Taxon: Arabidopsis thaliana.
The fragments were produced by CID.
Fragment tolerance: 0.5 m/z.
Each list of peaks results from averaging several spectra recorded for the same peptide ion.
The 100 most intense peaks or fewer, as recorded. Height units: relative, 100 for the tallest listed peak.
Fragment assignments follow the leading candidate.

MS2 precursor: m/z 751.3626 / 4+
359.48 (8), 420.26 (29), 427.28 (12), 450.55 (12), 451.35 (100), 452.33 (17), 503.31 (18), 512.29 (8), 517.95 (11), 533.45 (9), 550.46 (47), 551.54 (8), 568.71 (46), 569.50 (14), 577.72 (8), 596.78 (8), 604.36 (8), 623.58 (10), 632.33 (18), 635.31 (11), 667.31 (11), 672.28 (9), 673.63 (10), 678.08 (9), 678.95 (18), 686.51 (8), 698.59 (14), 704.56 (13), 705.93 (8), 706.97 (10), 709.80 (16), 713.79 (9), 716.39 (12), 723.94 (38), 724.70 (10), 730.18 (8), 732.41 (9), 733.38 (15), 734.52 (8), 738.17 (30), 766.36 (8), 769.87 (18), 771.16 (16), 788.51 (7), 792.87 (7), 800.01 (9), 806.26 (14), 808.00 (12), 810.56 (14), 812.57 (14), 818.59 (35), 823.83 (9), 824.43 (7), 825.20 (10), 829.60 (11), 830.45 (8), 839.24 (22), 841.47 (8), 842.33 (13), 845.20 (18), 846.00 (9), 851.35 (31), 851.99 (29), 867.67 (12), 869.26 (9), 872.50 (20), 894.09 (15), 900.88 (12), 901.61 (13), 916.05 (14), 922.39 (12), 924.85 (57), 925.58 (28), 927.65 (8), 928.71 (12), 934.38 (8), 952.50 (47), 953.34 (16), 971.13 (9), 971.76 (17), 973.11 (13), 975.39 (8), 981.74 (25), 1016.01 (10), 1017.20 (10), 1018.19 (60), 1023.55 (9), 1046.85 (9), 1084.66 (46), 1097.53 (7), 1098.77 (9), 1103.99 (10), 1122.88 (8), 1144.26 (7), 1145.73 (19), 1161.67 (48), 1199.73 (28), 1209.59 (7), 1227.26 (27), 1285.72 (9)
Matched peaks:
mz,ion
451.35,y1
452.33,y1 isotope
550.46,y2
551.54,y2 isotope
667.31,b3
723.94,y10^2
766.36,b4
823.83,y12^2
829.60,b13^2
867.67,y13^2
922.39,b6-H2O
924.85,y14^2
952.50,b15^2
981.74,y15^2
1018.19,b16^2
1103.99,b18^2
1161.67,b19^2
1227.26,b20^2
Match: [iTRAQ8plex]-C[Carbamidomethyl]SDVSSTIDSSLTM[Oxidation]VMGDDMVK[iTRAQ8plex], 75%; [iTRAQ8plex]-C[Carbamidomethyl]SDVSSTIDSSLTMVM[Oxidation]GDDMVK[iTRAQ8plex], 10%
Protein: Glyceraldehyde-3-phosphate dehydrogenase GAPA2, chloroplastic (GAPA2, Q9LPW0)